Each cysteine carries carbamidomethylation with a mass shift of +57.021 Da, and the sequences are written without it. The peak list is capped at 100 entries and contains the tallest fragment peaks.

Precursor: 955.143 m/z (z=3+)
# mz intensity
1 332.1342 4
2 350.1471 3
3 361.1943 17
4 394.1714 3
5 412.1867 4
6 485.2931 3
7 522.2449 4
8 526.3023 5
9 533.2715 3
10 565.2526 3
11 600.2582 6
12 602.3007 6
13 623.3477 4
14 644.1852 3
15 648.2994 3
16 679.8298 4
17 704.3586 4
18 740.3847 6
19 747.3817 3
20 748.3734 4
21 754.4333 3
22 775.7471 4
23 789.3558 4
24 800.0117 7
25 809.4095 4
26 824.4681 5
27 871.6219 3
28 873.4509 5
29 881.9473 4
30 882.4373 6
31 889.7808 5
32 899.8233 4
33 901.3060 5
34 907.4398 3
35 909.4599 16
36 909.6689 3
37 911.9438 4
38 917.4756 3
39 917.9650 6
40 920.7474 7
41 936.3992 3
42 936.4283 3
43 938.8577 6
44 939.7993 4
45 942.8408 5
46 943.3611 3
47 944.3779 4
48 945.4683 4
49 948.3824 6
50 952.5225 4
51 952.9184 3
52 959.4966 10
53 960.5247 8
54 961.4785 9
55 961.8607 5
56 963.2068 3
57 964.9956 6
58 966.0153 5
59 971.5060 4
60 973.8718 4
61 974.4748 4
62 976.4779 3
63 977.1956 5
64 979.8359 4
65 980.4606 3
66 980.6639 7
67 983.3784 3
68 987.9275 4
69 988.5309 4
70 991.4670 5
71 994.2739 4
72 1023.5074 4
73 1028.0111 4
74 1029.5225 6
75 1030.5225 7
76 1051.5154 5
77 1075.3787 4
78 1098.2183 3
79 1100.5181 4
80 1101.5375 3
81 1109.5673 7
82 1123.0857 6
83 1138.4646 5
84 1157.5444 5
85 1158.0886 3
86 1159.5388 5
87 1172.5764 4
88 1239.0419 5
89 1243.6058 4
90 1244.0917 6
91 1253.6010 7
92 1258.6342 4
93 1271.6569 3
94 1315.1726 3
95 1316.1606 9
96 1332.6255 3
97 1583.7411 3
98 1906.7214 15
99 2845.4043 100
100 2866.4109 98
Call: HPDQAVVAVAGPIDHGQVHMTNLDWR
ID confidence: 0.90
Elemental formula: C125H191N39O37S | Matched intensity: 13% | Cleavages seen: 12 of 25 | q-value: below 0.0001 | From protein: Glucokinase (glk, B8GXA8) | Location: 63-88 | Measured neutral mass: 2862.407 Da | Order taken from the database: Q4-A5, G11-H19, T21-D24, W25-R26
Assigned peaks:
* 332.13 = b3-H2O
* 350.15 = b3
* 361.19 = y2
* 648.30 = b6
* 747.38 = b7
* 909.46 = y25^3+
* 917.48 = b9
* 960.52 = a10
* 965.00 = b19^2+
* 971.51 = b10-NH3
* 988.53 = b10
* 1023.51 = y18^2+
* 1030.52 = b20^2+
* 1158.09 = y21^2+
* 1243.61 = b24-NH3^2+
* 1315.17 = y24^2+

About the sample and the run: Sample organism: Caulobacter vibrioides NA1000. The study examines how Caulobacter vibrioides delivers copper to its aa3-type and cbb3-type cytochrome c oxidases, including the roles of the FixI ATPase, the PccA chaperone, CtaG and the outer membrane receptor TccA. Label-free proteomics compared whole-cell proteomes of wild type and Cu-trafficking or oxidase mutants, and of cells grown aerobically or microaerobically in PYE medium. Proteolysis: trypsin. The mass spectrometer used for acquisition was timsTOF Pro.